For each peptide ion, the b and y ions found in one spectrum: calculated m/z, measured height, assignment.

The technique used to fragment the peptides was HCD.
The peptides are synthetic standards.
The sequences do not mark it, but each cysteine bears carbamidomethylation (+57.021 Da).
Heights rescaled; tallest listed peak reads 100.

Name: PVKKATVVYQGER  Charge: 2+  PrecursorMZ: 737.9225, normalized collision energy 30
175.119 10 y1
197.128 29 b2
325.223 27 b3
361.183 5 y3
453.318 21 b4
489.242 6 y4
524.355 21 b5
575.814 15 y10 2+
625.403 7 b6
639.862 73 y11 2+
652.305 16 y5
689.396 10 y12 2+
724.472 8 b7
751.373 30 y6
823.540 5 b8
850.442 21 y7
951.489 55 y8
1022.527 100 y9
1150.621 58 y10
1278.716 13 y11

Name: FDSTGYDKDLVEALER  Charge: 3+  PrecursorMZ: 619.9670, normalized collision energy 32
175.119 20 y1
209.126 2 y3 2+
263.103 56 b2
304.162 12 y2
350.135 7 b3
358.701 2 y6 2+
417.246 18 y3
488.283 55 y4
515.212 4 b9 2+
536.803 11 y9 2+
594.317 9 y10 2+
617.325 100 y5
675.849 8 y11 2+
704.359 34 y12 2+
716.394 41 y6
754.883 22 y13 2+
786.294 2 b7
798.399 65 y14 2+
829.478 20 y7
855.913 36 y15 2+
944.505 30 y8
1029.416 12 b9
1072.600 8 y9
1142.500 12 b10
1187.627 10 y10
1241.568 1 b11
1350.690 1 y11
1407.711 3 y12

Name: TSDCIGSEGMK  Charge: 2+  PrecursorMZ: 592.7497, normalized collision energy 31
147.113 12 y1
189.087 27 b2
278.153 3 y2
304.114 9 b3
335.175 19 y3
441.196 3 y8 2+
464.145 8 b4
464.217 12 y4
551.249 10 y5
608.271 100 y6
721.355 46 y7
881.386 33 y8
996.412 51 y9
1083.445 15 y10

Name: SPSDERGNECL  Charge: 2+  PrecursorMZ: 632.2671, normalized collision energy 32
132.102 11 y1
185.092 38 b2
272.124 6 b3
292.133 47 y2
387.151 6 b4
421.175 3 y3
422.183 5 b8 2+
486.704 23 b9 2+
516.194 2 b5
566.720 12 b10 2+
588.751 46 y10 2+
672.295 5 b6
729.316 3 b7
748.341 10 y6
843.359 19 b8
877.383 27 y7
972.402 69 b9
992.410 36 y8
1079.442 100 y9
1132.432 12 b10
1176.495 7 y10

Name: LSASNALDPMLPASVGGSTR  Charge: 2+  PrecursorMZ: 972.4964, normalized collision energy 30
175.119 3 y1
201.123 2 b2
473.235 2 b5
477.242 7 y5
544.273 7 b6
576.310 2 y6
657.357 2 b7
663.342 3 y7
734.379 1 y8
772.384 6 b8
831.432 52 y9
944.516 9 y10
1000.477 2 b10
1075.556 3 y11
1113.561 3 b11
1172.609 100 y12
1287.636 25 y13
1400.720 12 y14
1471.757 3 y15
1585.800 1 y16

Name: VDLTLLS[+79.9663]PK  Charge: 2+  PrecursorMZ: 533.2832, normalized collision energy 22
147.113 8 y1
215.103 73 b2
244.166 12 y2
328.187 23 b3
411.164 46 y3
426.236 23 y7 2+
429.234 13 b4
483.749 12 y8 2+
542.318 10 b5
637.332 44 y5
655.403 8 b6
738.380 76 y6
851.464 100 y7
966.491 58 y8

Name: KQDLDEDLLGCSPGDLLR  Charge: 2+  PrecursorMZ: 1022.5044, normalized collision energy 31
175.119 20 y1
257.161 9 b2
288.203 9 y2
372.188 16 b3
401.287 39 y3
485.272 9 b4
516.314 2 y4
573.336 5 y5
600.299 18 b5
670.388 34 y6
729.341 9 b6
757.420 25 y7
844.368 23 b7
917.451 14 y8
957.452 18 b8
958.457 9 y17 2+
974.472 100 y9
1070.536 20 b9
1087.556 48 y10
1127.558 2 b10
1200.641 39 y11
1287.589 5 b11
1315.667 23 y12
1374.621 5 b12
1444.710 25 y13
1559.737 27 y14
1643.722 7 b15
1672.821 16 y15
1787.848 25 y16
1915.907 2 y17